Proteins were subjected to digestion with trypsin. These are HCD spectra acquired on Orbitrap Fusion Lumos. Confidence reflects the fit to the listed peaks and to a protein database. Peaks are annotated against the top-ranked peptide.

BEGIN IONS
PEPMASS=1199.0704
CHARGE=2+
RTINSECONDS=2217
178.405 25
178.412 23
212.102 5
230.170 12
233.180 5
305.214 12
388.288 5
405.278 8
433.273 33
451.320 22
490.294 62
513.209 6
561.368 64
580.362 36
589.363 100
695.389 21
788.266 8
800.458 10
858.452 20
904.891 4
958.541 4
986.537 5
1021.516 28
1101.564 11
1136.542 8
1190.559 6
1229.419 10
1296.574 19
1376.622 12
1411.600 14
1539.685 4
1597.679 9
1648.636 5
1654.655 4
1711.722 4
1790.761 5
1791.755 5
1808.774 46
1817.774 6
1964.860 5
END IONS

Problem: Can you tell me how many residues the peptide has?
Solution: 14 residues in total.

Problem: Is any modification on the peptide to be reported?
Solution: Yes, the peptide is modified: a TMTpro tag on the N-terminus, carbamidomethylation on C8 and a TMTpro tag on K14.

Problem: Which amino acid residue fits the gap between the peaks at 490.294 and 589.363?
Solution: The separation is 99.069, consistent with valine (V) at residue mass 99.068.

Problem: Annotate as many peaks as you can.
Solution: 451.320: y1; 580.362: y2; 695.389: y3; 858.452: y4; 1021.516: y5; 1136.542: y6; 1296.574: y7; 1411.600: y8; 1597.679: y9; 1711.722: y10; 1808.774: y11; 904.891: y11 2+; 1964.860: y13; 433.273: b1; 490.294: b2; 589.363: b3; 800.458: b5; 986.537: b6; 1101.564: b7; 1376.622: b9; 1539.685: b10; 1817.774: b12; 1790.761: y11-H2O; 1791.755: y11-NH3; 405.278: a1; 561.368: a3; 958.541: a6; 1190.559: parent-NH3 2+; 212.102: internal PN; 513.209: internal PNWD; 788.266: internal PNWDC[+57.0215]D; 305.214: whole tag

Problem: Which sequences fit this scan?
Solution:
#1 [+304.2071]-QGVPNWDC[+57.0215]DYYDEK[+304.2071] (0.99)

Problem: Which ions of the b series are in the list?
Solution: b1, b2, b3, b5, b6, b7, b9, b10 and b12.

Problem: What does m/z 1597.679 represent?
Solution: Peak m/z 1597.679 -> y9: the last 9 residues (WDCDYYDEK), charge 1+.

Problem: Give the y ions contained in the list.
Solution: y1, y2, y3, y4, y5, y6, y7, y8, y9, y10, y11 and y13.